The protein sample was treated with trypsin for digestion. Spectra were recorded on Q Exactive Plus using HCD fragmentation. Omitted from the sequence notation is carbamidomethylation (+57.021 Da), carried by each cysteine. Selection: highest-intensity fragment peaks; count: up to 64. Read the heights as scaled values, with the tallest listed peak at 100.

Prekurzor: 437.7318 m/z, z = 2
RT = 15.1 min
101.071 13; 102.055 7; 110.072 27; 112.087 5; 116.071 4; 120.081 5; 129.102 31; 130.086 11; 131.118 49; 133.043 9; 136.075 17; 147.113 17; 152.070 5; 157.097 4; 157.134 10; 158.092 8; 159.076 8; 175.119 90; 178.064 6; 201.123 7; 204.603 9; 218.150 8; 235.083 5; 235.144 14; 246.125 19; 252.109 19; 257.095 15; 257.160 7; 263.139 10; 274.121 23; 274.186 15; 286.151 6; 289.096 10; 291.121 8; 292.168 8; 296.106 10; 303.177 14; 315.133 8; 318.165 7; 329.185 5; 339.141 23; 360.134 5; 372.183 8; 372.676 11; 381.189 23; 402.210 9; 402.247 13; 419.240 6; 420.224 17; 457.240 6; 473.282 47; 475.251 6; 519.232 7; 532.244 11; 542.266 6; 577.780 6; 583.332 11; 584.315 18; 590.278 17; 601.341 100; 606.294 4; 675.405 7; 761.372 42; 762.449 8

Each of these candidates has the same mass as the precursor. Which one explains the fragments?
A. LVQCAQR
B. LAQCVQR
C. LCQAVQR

Result: C, LCQAVQR. Looking at matched b and y ions, we get 4 for A, 5 for B and 8 for C.

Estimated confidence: 99%
Ion assignments:
imm. Q	101.071
imm. R-NH3	112.087
imm. C(cam)	133.043
y1-NH3+	158.092
y1+	175.119
a2+	246.125
b2+	274.121
y2-NH3+	286.151
internal CQ	289.096
y2+	303.177
internal CQA	360.134
y6-NH3++	372.676
y6++	381.189
y3+	402.247
y4+	473.282
y5-NH3+	584.315
y5+	601.341
y6+	761.372